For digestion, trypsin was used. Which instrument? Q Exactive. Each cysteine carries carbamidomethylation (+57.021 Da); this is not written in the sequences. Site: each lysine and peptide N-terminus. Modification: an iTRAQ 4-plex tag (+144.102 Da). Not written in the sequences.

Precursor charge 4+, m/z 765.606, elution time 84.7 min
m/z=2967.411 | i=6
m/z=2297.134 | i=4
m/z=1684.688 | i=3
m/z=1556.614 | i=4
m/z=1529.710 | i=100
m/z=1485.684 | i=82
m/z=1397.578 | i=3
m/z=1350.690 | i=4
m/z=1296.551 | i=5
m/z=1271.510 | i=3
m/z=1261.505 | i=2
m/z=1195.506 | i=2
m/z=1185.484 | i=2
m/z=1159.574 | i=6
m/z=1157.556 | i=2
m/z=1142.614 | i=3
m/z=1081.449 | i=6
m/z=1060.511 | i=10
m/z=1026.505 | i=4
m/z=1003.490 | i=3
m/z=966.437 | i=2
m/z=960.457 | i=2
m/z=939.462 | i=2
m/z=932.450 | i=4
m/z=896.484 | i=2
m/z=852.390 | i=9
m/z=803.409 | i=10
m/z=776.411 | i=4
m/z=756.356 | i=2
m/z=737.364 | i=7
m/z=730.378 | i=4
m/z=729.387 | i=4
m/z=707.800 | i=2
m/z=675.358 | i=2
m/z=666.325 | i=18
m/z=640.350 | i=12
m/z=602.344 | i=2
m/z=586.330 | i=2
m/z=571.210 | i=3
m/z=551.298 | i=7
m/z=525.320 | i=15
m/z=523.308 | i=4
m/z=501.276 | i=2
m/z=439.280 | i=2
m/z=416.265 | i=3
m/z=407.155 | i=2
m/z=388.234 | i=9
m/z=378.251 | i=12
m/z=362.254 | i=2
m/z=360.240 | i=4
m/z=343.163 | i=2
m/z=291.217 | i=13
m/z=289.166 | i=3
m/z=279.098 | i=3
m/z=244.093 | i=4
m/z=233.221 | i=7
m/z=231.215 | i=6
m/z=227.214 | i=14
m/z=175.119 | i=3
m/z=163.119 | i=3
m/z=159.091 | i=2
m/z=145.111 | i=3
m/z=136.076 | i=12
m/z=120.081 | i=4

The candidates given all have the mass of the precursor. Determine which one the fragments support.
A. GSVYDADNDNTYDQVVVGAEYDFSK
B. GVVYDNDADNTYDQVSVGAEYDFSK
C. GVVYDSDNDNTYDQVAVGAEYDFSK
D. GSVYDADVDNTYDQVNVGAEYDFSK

Answer: A

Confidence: very high
Ion assignments: 120.081 = imm F, 136.076 = imm Y, 145.111 = intact tag, 289.166 = b(2), 291.217 = y(1), 343.163 = int DQV, 360.240 = a(3), 378.251 = y(2), 388.234 = b(3), 525.320 = y(3), 551.298 = b(4), 640.350 = y(4), 666.325 = b(5), 737.364 = b(6), 803.409 = y(5), 852.390 = b(7), 932.450 = y(6), 966.437 = b(8), 1003.490 = y(7), 1060.511 = y(8), 1081.449 = b(9), 1159.574 = y(9), 1195.506 = b(10), 1296.551 = b(11), 1684.688 = b(14)-H2O